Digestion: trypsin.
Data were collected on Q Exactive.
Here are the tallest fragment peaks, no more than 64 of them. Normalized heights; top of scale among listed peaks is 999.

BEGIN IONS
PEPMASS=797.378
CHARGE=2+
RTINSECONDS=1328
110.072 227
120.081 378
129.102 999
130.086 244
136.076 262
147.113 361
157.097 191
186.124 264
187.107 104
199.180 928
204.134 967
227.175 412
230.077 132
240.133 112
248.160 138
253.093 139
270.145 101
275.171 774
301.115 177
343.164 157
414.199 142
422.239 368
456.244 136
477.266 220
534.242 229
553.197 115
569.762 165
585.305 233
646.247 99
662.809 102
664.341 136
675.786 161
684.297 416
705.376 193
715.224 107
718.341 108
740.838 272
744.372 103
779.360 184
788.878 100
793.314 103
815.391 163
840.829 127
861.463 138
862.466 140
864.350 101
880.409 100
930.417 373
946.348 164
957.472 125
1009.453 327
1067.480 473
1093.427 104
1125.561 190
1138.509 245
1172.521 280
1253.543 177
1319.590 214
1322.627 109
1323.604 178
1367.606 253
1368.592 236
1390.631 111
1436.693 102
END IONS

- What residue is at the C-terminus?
  Lysine, written K.

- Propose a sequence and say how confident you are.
  IINDAHDTEYFAGK
Probability: 99%
Next best: nothing close

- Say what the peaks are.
  110.072 [imm(H)], 120.081 [imm(F)], 129.102 [y1-H2O], 130.086 [y1-NH3], 136.076 [imm(Y)], 147.113 [y1], 186.124 [y2-H2O], 187.107 [y2-NH3], 199.180 [a2], 204.134 [y2], 227.175 [b2], 230.077 [internal ND], 253.093 [internal HD], 275.171 [y3], 301.115 [internal NDA], 343.164 [internal IND], 414.199 [internal INDA], 422.239 [y4], 456.244 [b4], 534.242 [y9++], 569.762 [y10++], 585.305 [y5], 664.341 [b6], 675.786 [y12-NH3++], 684.297 [y12++], 740.838 [y13++], 779.360 [b7], 815.391 [y7], 880.409 [b8], 930.417 [y8], 1009.453 [b9], 1067.480 [y9], 1138.509 [y10], 1172.521 [b10], 1253.543 [y11], 1319.590 [b11], 1390.631 [b12]

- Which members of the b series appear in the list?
  b2, b4, b6, b7, b8, b9, b10, b11 and b12.

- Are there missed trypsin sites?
  No, none.

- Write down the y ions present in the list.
  y1, y2, y3, y4, y5, y7, y8, y9, y10, y11, y12 and y13.